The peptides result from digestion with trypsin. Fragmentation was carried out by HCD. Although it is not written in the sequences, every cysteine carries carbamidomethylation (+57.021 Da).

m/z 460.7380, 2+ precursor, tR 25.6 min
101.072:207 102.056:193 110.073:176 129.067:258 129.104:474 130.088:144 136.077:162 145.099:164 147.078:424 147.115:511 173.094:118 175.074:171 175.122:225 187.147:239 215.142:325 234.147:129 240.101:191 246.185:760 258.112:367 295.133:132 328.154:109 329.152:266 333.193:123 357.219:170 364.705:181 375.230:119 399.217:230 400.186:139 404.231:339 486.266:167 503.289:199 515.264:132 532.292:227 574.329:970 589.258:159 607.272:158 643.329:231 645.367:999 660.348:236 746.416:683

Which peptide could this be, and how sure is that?
SSTAAQEVK - secure

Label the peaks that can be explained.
{"101.072": "immonium Q", "102.056": "immonium E", "129.104": "y1-H2O", "130.088": "y1-NH3", "145.099": "int(TA-CO)", "147.078": "a2", "147.115": "y1", "173.094": "int(TA)", "175.074": "b2", "246.185": "y2", "258.112": "b3-H2O", "329.152": "b4-H2O", "357.219": "y3-H2O", "364.705": "y7-H2O++", "375.230": "y3", "400.186": "b5-H2O", "486.266": "y4-NH3", "503.289": "y4", "574.329": "y5", "645.367": "y6", "746.416": "y7"}

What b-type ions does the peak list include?
b2.

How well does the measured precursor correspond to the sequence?
Expected m/z 460.7378; deviation +0.4 ppm.

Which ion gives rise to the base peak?
m/z 645.367 is identified as y6, representing the last 6 residues (AAQEVK), charge 1+.

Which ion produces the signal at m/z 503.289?
m/z 503.289 is labelled y4, which refers to the last 4 residues (QEVK), charge 1+.